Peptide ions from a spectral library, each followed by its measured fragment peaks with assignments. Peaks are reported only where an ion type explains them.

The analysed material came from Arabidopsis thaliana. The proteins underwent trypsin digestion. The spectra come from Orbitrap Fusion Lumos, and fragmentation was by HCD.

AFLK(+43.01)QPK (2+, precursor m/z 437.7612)
<peaks>
m/z 191.118 intensiteit 999 a2
m/z 120.081 intensiteit 823 imm. F
m/z 219.113 intensiteit 381 b2
m/z 656.411 intensiteit 371 y5
m/z 244.166 intensiteit 335 y2
m/z 129.102 intensiteit 315 y1-H2O
m/z 639.384 intensiteit 260 y5-NH3
m/z 543.325 intensiteit 252 y4
m/z 147.113 intensiteit 231 y1
m/z 355.198 intensiteit 141 y3-NH3
m/z 526.300 intensiteit 140 y4-NH3
m/z 354.215 intensiteit 108 y3-H2O
m/z 372.225 intensiteit 100 y3
m/z 130.087 intensiteit 98 y1-NH3
m/z 285.193 intensiteit 88 int LK(+43.01)
m/z 413.252 intensiteit 88 int LK(+43.01)Q
m/z 226.119 intensiteit 66 int QP
m/z 332.195 intensiteit 65 b3
</peaks>
Match confidence: 90%

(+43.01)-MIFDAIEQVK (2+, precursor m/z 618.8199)
<peaks>
m/z 175.054 intensiteit 999 b1
m/z 949.502 intensiteit 840 y8
m/z 802.434 intensiteit 495 y7
m/z 120.081 intensiteit 339 imm. F
m/z 288.139 intensiteit 332 b2
m/z 687.406 intensiteit 293 y6
m/z 147.059 intensiteit 263 a1
m/z 503.284 intensiteit 237 y4
m/z 1062.587 intensiteit 203 y9
m/z 616.368 intensiteit 168 y5
m/z 129.102 intensiteit 142 y1-H2O
m/z 376.188 intensiteit 127 int IFD
m/z 147.113 intensiteit 123 y1
m/z 374.240 intensiteit 100 y3
m/z 334.141 intensiteit 87 int FDA
m/z 233.165 intensiteit 86 int IF-CO
m/z 263.103 intensiteit 75 int FD
m/z 246.182 intensiteit 72 y2
m/z 261.160 intensiteit 69 int IF
m/z 550.236 intensiteit 69 b4
m/z 485.274 intensiteit 65 y4-H2O
m/z 447.225 intensiteit 59 int IFDA
m/z 130.087 intensiteit 54 y1-NH3
m/z 356.230 intensiteit 54 y3-H2O
m/z 357.214 intensiteit 49 y3-NH3
m/z 621.271 intensiteit 48 b5
m/z 228.135 intensiteit 44 int QV
m/z 258.109 intensiteit 41 int EQ
m/z 235.109 intensiteit 41 int FD-CO
m/z 260.144 intensiteit 40 a2
m/z 429.201 intensiteit 39 int DAIE
</peaks>
Match confidence: 90%

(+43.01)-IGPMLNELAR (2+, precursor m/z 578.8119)
<peaks>
m/z 1000.525 intensiteit 999 y9
m/z 602.327 intensiteit 642 y5
m/z 129.102 intensiteit 638 a1
m/z 472.256 intensiteit 636 y8^2
m/z 715.411 intensiteit 636 y6
m/z 846.451 intensiteit 372 y7
m/z 157.097 intensiteit 194 b1
m/z 500.767 intensiteit 192 y9^2
m/z 943.504 intensiteit 190 y8
m/z 155.082 intensiteit 172 int GP
m/z 286.123 intensiteit 136 int GPM
m/z 488.283 intensiteit 121 y4
m/z 175.119 intensiteit 113 y1
m/z 229.101 intensiteit 111 int PM
m/z 201.106 intensiteit 110 int PM-CO
m/z 127.087 intensiteit 94 int GP-CO
m/z 359.241 intensiteit 93 y3
m/z 311.172 intensiteit 87 b3
m/z 246.157 intensiteit 78 y2
m/z 214.119 intensiteit 67 b2
m/z 399.207 intensiteit 55 int GPML
m/z 983.500 intensiteit 37 y9-NH3
m/z 982.496 intensiteit 35 b9
m/z 442.213 intensiteit 31 b4
m/z 585.296 intensiteit 27 y5-NH3
</peaks>
Match confidence: 85%

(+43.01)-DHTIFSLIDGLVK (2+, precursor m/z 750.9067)
<peaks>
m/z 991.586 intensiteit 999 y9
m/z 397.147 intensiteit 504 b3
m/z 1104.657 intensiteit 426 y10
m/z 296.098 intensiteit 420 b2
m/z 379.136 intensiteit 357 b3-H2O
m/z 416.286 intensiteit 353 y4
m/z 129.102 intensiteit 342 y1-H2O
m/z 1205.709 intensiteit 317 y11
m/z 844.512 intensiteit 252 y8
m/z 492.220 intensiteit 250 b4-H2O
m/z 742.399 intensiteit 248 precursor-NH3^2
m/z 147.112 intensiteit 224 y1
m/z 741.901 intensiteit 224 precursor-H2O^2
m/z 246.181 intensiteit 210 y2
m/z 510.231 intensiteit 167 b4
m/z 531.313 intensiteit 162 y5
m/z 171.112 intensiteit 155 int GL
m/z 662.887 intensiteit 151 y12-H2O^2
m/z 1142.548 intensiteit 150 b10
m/z 839.405 intensiteit 147 b7-H2O
m/z 201.123 intensiteit 125 int SL
m/z 130.086 intensiteit 123 y1-NH3
m/z 657.306 intensiteit 113 b5
m/z 286.140 intensiteit 111 int IDG
m/z 644.399 intensiteit 109 y6
m/z 726.321 intensiteit 107 b6-H2O
m/z 229.118 intensiteit 104 int ID
m/z 671.886 intensiteit 96 y12^2
</peaks>
Match confidence: 90%